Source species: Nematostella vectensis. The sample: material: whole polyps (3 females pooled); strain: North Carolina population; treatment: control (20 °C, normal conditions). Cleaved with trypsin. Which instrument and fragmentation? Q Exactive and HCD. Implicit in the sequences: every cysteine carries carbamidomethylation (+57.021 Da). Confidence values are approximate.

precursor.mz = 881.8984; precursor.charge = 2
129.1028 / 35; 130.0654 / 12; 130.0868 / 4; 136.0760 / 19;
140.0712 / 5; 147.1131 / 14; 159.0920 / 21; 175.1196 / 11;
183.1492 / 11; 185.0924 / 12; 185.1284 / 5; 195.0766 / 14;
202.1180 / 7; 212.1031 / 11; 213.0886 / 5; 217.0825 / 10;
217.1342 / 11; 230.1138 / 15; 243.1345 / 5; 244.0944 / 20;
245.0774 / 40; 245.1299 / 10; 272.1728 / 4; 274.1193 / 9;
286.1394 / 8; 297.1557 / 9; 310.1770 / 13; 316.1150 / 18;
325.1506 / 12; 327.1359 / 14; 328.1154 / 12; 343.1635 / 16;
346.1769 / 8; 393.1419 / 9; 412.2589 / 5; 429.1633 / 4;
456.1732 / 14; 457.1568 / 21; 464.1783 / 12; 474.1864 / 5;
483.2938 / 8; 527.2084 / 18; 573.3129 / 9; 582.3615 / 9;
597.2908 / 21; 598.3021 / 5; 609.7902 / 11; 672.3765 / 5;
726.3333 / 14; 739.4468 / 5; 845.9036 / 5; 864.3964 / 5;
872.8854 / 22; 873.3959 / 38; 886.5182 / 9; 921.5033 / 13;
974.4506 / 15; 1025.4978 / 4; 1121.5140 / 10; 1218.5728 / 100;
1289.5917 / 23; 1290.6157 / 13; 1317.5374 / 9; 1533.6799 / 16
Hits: {"QTDEAPFTFEGTEYK": "99%"}
Modified residues: none | Molecular formula: C79H111N17O29 | Precursor mass error: +5.0 ppm | Matched intensity: 61% | Backbone bonds with an ion: 10 of 14 | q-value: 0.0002 | Source protein: Cytoplasmic aconitate hydratase (NEMVEDRAFT_v1g93721, A7RU37) | Protein's organism: Nematostella vectensis | Precursor neutral mass: 1761.782 Da | Order not fixed by the main ion series: Q1-T2, D3-E4, G11-E13
Identified fragments: 1218.5728 is y10 | 245.0774 is internal DE | 873.3959 is y7 | 129.1028 is y1-H2O | 872.8854 is precursor-H2O++ | 597.2908 is y5 | 457.1568 is b4-NH3 | 136.0760 is imm. Y | 527.2084 is b5-H2O | 316.1150 is internal DEA | 1533.6799 is y13 | 230.1138 is b2 | 974.4506 is y8 | 456.1732 is b4-H2O | 726.3333 is y6 | 147.1131 is y1 | 310.1770 is y2 | 328.1154 is b3-NH3 | 609.7902 is y10++ | 217.1342 is internal PF-CO | 212.1031 is b2-H2O | 1121.5140 is y9 | 217.0825 is internal TD | 245.1299 is internal PF | 346.1769 is internal PFT | 202.1180 is a2 | 474.1864 is b4 | 213.0886 is b2-NH3 | 130.0868 is y1-NH3